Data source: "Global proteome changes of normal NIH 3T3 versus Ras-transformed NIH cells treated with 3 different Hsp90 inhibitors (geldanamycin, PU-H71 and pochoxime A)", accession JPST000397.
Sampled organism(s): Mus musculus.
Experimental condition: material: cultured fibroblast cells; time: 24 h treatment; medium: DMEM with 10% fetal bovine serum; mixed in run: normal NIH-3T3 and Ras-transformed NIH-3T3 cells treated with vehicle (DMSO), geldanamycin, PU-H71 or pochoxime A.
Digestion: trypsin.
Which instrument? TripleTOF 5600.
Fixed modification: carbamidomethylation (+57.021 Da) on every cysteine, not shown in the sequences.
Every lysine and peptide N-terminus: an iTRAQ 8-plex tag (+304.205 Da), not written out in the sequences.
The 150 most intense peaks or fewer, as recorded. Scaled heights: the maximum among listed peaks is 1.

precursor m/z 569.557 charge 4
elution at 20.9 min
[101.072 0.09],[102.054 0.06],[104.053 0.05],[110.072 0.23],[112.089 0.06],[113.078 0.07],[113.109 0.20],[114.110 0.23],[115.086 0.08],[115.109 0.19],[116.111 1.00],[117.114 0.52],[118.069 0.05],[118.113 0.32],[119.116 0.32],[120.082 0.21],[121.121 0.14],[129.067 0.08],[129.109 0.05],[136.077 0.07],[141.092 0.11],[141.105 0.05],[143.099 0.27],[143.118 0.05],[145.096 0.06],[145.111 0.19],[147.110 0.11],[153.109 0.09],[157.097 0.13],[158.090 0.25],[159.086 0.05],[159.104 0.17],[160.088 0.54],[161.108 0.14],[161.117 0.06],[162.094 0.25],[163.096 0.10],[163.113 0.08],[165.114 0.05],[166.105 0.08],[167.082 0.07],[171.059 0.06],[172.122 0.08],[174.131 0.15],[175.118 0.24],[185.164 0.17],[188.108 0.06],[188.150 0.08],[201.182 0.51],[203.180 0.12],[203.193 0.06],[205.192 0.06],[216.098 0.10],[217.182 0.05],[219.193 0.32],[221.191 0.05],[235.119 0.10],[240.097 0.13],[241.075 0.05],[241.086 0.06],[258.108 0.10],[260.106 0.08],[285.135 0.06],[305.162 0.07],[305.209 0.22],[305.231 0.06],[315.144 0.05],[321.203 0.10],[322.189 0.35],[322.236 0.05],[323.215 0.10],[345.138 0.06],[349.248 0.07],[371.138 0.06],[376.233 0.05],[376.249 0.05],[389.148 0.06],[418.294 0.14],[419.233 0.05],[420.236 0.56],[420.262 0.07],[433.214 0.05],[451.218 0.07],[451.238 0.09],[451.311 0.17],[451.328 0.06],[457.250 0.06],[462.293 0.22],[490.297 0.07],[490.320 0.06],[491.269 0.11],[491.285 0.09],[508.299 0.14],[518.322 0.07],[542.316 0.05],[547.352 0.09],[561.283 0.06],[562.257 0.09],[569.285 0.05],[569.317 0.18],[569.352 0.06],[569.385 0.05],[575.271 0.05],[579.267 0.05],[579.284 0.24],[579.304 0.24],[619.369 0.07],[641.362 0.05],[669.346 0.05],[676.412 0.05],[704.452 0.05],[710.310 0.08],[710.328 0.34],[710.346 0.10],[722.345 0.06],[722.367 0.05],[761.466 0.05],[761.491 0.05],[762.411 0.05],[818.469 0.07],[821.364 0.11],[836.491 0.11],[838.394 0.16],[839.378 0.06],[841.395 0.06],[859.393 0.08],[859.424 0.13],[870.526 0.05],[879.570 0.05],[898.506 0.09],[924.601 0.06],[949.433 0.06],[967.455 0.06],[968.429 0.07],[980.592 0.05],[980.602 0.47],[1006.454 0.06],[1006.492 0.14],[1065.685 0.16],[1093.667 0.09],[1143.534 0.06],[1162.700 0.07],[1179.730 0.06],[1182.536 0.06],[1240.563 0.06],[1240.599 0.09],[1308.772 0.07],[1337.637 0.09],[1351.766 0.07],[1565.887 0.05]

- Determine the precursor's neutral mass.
  M = (m/z − 1.00728) × 4 = 2274.199 Da.

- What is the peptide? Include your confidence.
  1) DAKGISQEQMQEFR: 0.99

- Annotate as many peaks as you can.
  * 116.111 = tag reporter
* 420.236 = b1
* 117.114 = tag reporter
* 980.602 = b4
* 322.189 = y2
* 710.328 = y5
* 118.113 = tag reporter
* 119.116 = tag reporter
* 158.090 = y1-NH3
* 579.284 = y4
* 175.118 = y1
* 114.110 = tag reporter
* 462.293 = b3++
* 113.109 = tag reporter
* 115.109 = tag reporter
* 838.394 = y6
* 1065.685 = a5
* 121.121 = tag reporter
* 821.364 = y6-NH3
* 491.269 = b2
* 562.257 = y4-NH3
* 101.072 = imm(Q)
* 1093.667 = b5
* 547.352 = b5++
* 451.238 = y3
* 305.162 = y2-NH3
* 1308.772 = b7
* 1162.700 = b6-H2O
* 371.138 = internal EQM-H2O
* 561.283 = y4-H2O
* 389.148 = internal EQM
* 102.054 = imm(E)
* 345.138 = internal SQE
* 1182.536 = y9
* 949.433 = y7-H2O
* 433.214 = y3-H2O
* 1565.887 = b9
* 104.053 = imm(M)

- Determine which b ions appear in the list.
  b1, b2, b3, b4, b5, b7 and b9.